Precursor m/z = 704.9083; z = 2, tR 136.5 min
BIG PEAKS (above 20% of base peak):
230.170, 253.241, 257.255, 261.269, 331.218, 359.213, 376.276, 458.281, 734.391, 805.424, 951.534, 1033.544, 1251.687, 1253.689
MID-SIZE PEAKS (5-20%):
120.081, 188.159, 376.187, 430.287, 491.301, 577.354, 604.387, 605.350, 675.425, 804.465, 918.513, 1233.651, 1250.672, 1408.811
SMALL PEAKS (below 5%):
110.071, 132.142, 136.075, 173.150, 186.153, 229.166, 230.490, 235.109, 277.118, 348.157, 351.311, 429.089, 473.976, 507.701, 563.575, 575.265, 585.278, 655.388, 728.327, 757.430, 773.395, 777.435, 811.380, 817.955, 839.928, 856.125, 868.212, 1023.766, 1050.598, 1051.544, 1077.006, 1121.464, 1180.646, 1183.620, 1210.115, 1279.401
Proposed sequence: [+229.1629]-EVFEALDK[+229.1629], 99%
Modified residues: a TMT 6/10/11-plex tag on the N-terminus and a TMT 6/10/11-plex tag on K8; Calculated mass: 1407.8015 Da; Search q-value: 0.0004; Protein: NADP-dependent oxidoreductase domain-containing protein (MGAL_10B014845, A0A8B6GIM7); Precursor neutral mass: 1407.802 Da
Peak identities: 376.28 is y1, 491.30 is y2, 604.39 is y3, 675.43 is y4, 804.47 is y5, 951.53 is y6, 1050.60 is y7, 359.21 is b1, 458.28 is b2, 605.35 is b3, 734.39 is b4, 805.42 is b5, 918.51 is b6, 1033.54 is b7, 331.22 is a1, 430.29 is a2, 577.35 is a3, 777.44 is a5, 1408.81 is prec, 348.16 is internal-FEA, 376.19 is internal-VFE, 120.08 is imm F, 230.17 is cleaved tag

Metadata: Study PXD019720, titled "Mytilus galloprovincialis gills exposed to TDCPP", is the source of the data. Source species: Mytilus galloprovincialis. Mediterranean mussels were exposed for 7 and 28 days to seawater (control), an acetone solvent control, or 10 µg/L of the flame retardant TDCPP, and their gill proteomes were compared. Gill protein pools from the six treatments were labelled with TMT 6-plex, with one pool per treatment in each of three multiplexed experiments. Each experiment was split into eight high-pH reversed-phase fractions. Conditions of this sample: run type: fraction series; material: gills; mixed conditions: control, solvent control (acetone) and TDCPP 10 µg/L at 7 and 28 days; extract: high pH reversed-phase peptide fraction; fraction: fraction 3. Enzyme: trypsin. The experiment used LTQ Orbitrap Elite as its mass spectrometer.